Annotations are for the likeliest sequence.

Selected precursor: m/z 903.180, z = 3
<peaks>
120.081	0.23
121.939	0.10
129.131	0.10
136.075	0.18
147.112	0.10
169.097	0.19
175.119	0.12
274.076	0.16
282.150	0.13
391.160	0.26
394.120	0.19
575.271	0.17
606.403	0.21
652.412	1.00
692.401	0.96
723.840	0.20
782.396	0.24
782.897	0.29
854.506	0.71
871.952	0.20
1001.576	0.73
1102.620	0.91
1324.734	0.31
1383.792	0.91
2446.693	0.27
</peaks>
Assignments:
* 120.081 = imm(F)
* 169.097 = internal-AP
* 175.119 = y1
* 652.412 = y6
* 692.401 = y13 2+
* 854.506 = y8
* 1001.576 = y9
* 1102.620 = y10
* 1324.734 = b13
* 1383.792 = y13
Match: LLNKPSAPFTSPAPAITFTTPLGPIR (tentative, 60%)
Precursor neutral mass: 2706.518 Da

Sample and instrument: The sample was taken from Homo sapiens. Digested with trypsin. These are HCD spectra.